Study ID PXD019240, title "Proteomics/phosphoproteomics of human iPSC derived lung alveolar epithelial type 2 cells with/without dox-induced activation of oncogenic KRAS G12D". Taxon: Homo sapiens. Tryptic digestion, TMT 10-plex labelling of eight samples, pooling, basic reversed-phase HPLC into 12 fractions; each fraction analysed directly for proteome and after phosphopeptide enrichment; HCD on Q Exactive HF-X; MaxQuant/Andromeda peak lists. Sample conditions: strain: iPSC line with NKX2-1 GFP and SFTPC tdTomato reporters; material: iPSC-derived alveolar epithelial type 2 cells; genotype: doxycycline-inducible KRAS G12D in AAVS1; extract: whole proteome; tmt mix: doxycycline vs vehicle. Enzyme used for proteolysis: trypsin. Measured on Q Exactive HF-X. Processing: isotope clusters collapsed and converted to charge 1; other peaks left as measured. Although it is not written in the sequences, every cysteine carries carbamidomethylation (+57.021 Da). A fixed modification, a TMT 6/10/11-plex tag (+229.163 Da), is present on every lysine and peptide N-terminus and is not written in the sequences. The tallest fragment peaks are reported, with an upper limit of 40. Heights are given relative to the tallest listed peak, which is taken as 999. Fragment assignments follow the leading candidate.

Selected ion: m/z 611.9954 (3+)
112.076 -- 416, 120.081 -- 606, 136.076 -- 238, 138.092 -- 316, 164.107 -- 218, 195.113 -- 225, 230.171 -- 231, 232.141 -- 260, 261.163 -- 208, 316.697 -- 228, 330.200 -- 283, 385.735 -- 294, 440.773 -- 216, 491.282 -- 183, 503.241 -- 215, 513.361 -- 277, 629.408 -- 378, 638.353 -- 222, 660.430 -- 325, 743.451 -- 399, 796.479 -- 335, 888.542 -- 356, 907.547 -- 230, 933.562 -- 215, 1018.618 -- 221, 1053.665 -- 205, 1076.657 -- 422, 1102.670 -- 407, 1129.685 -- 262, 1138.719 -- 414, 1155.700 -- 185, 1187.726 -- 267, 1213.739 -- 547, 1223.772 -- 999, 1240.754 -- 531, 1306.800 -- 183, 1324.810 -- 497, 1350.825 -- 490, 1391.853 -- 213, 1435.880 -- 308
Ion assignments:
y4	503.241
b3	513.361
b4	660.430
b6	888.542
imm(F)	120.081
tag ion	230.171
Hits:
- LLGFLDVENTPCAR (strong, 90%)
Modified residues: only the fixed ones
Molecular formula: C78[13C]4H133N20[15N]O24S
Precursor mass error: -0.8 ppm
Share of listed intensity explained: 15%
Bond coverage: 4 of 13
Protein match: Cytochrome c oxidase assembly protein COX20, mitochondrial (COX20, Q5RI15)
Neutral mass: 1832.964 Da
Residues whose order the peaks leave open: L1-G3, L5-D6, V7-T10, P11-R14